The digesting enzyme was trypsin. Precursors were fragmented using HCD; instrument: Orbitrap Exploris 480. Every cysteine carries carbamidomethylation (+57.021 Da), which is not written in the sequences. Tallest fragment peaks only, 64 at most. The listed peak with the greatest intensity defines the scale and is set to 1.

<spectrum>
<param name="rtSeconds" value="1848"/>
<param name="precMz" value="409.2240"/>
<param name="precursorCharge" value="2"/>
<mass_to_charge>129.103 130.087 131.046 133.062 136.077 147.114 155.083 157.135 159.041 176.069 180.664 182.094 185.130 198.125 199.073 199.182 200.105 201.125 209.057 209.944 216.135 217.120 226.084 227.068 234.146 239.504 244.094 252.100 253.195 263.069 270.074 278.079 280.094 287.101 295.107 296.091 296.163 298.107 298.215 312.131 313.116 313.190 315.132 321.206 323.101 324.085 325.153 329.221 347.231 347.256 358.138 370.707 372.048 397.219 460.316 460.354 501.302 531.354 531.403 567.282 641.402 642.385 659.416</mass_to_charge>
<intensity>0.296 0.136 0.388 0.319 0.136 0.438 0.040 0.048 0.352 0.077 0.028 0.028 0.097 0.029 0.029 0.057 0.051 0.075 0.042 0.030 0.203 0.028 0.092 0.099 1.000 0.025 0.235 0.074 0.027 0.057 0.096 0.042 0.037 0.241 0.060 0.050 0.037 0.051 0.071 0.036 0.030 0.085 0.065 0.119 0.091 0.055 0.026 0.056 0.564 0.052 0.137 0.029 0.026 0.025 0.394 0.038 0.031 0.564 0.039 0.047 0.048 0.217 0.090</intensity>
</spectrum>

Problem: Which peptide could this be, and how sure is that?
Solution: (carb)-DQALLSK [90%]

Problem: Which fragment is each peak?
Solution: {"y1 +K": 147.114, "y2 +S": 234.146, "y3 +L": 347.231, "y4 +L": 460.316, "y5 +A": 531.354, "y6 +Q": 659.416, "b1 +(carb)-D": 159.041, "b2 +Q": 287.101, "b3 +A": 358.138, "y1-H2O": 129.103, "y1-NH3": 130.087, "y2-H2O": 216.135, "y2-NH3": 217.120, "y3-H2O": 329.221, "y6-H2O": 641.402, "y6-NH3": 642.385, "y6-H2O 2+": 321.206, "b2-NH3": 270.074, "b5-NH3": 567.282, "a1": 131.046, "internal AL-CO": 157.135, "internal AL": 185.130, "internal QA": 200.105, "internal LS": 201.125, "internal ALL": 298.215, "internal QAL": 313.190}

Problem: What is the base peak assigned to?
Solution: Assignment for m/z 234.146: y2, i.e. the last 2 residues (SK), charge 1+.